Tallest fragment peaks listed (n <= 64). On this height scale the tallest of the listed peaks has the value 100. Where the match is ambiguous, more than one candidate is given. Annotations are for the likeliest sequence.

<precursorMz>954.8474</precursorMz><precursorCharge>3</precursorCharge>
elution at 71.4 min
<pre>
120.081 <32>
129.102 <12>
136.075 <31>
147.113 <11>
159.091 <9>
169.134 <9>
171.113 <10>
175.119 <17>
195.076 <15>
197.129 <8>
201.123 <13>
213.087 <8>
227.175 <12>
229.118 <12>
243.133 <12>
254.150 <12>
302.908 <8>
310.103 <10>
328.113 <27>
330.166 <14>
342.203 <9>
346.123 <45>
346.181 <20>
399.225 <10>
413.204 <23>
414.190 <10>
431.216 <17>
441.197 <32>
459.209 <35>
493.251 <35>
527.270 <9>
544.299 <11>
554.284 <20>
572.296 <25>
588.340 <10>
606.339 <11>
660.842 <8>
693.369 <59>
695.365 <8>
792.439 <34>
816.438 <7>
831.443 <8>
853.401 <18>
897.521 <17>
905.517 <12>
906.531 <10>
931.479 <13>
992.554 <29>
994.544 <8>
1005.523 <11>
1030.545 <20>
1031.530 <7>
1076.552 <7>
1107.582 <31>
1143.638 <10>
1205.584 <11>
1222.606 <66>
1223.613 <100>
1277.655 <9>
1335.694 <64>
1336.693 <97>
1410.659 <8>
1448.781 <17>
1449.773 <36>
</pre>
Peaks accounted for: no ion series assigned
Plausible peptides: unidentified
Observed mass: 2861.520 Da

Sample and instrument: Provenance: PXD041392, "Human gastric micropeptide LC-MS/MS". Species of origin: Homo sapiens. Tissue or cells lysed in urea/thiourea/CHAPS buffer, sequential ultrafiltration (30, 10, 3 kDa); 3–10 kDa and <3 kDa fractions trypsin digested; nano C18 LC, data-dependent MS/MS on Orbitrap, Mascot search against ORF library. Conditions of this sample: extract: 3-10 kDa ultrafiltration fraction. Digestion: trypsin. Instrument = Orbitrap Fusion Lumos; fragmentation = HCD.